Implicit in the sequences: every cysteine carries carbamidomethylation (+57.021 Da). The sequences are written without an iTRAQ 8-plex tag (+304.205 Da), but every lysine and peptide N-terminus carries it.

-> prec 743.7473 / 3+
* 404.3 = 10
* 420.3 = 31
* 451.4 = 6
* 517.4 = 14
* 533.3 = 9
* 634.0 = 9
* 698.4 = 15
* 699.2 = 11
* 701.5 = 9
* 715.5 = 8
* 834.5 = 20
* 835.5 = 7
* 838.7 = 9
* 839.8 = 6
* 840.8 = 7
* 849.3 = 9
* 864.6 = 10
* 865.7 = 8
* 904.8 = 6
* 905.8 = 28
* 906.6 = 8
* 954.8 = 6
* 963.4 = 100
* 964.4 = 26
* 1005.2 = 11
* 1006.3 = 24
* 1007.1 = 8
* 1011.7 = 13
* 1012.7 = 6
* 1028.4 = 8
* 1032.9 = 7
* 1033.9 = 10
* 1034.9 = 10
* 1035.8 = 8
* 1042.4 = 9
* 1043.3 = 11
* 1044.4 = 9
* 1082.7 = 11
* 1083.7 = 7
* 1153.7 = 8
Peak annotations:
- b12^2 or b6, 963.4
- b1, 420.3
- y13^2, 905.8
- b5, 834.5
- y9^2, 698.4
- y5, 1011.7
- y6, 1082.7
- y4, 864.6
- b2, 533.3
- y12^2, 849.3
- b4-H2O, 701.5
- y8^2, 634.0
- y7, 1153.7
- b13^2, 1028.4
- b5 13C, 835.5
- y6 13C, 1083.7
- b12-H2O^2, 954.8
- y5 13C, 1012.7
ID: DLSVDELAAFQKER (0.99)
Mods: only the fixed ones
Elemental formula: C84[13C]14H161N25[15N]2O31
Theoretical neutral mass: 2228.2262 Da
Mass error: -2.8 ppm
Cleavages seen: 9 of 13
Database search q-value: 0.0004
From protein: Large ribosomal subunit protein uL11m (Mrpl11, Q5XIE3)
Position in protein: 158-171
Neutral mass: 2228.220 Da

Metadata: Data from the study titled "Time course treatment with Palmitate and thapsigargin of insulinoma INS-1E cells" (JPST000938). In terms of species, the sample is from Rattus rattus. Proteolytic enzyme: trypsin. Mass spectrometer LTQ Orbitrap Velos, fragmentation CID. Fragment tolerance: 0.5 m/z.